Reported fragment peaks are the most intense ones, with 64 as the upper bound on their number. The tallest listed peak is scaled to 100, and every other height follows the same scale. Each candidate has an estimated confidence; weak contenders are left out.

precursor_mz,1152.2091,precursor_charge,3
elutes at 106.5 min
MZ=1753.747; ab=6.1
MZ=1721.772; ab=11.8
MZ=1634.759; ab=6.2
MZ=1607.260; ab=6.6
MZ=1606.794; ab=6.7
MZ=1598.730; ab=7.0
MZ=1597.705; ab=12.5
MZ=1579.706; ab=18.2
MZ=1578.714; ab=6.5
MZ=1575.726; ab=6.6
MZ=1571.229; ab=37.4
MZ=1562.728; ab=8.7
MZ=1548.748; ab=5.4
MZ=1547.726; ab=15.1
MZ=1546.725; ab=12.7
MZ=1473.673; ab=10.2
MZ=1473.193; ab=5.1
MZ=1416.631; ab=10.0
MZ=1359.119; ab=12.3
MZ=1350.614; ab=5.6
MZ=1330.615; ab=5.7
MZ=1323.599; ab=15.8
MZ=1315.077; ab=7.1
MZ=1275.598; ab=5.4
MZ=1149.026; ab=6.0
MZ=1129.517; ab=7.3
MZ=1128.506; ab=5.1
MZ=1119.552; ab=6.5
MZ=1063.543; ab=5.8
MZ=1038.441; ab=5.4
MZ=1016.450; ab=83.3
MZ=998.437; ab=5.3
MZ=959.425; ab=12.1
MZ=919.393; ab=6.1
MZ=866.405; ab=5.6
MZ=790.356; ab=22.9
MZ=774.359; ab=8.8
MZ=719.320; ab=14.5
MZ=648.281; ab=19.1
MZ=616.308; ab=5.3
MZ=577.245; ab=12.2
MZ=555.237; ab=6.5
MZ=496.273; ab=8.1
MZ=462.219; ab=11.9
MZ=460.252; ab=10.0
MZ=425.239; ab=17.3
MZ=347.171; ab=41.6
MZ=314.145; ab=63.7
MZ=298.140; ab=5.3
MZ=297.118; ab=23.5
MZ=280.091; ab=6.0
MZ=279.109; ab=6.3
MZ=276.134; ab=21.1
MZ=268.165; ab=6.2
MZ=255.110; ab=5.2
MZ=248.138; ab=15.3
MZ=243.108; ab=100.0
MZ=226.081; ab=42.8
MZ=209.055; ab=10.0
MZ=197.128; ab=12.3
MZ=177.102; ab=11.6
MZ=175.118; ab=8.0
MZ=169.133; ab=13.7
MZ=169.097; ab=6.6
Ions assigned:
y3	462.22
y4	577.25
y5	648.28
y6	719.32
y7	790.36
y8	919.39
y9	1016.45
y10	1129.52
y12	1330.62
y15	1575.73
y25++	1323.60
y26++	1359.12
y27++	1416.63
y28++	1473.19
y30++	1571.23
b2	243.11
b3	314.15
y9-H2O	998.44
y16-NH3	1721.77
y25-NH3++	1315.08
y26-NH3++	1350.61
y30-NH3++	1562.73
b2-NH3	226.08
b3-NH3	297.12
internal AP	169.10
internal PV-CO	169.13
internal PV	197.13
internal APV	268.17
internal PEA	298.14
internal PVLD	425.24
internal PVLDA	496.27
internal PEAAAD	555.24
First choice: NQAPVLDAPFANHLGNGYSASSNLPEAAADE[Carbamidomethyl]EK
Match probability: 0.40
Next best: NQAPVLDAPFANHLGNGYSASSNLPEAAADEE[Carbamidomethyl]K, 0.35
Observed mass: 3453.605 Da

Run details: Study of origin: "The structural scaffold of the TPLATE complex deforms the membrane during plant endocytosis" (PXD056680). Origin (species): Arabidopsis thaliana. The proteins underwent trypsin digestion.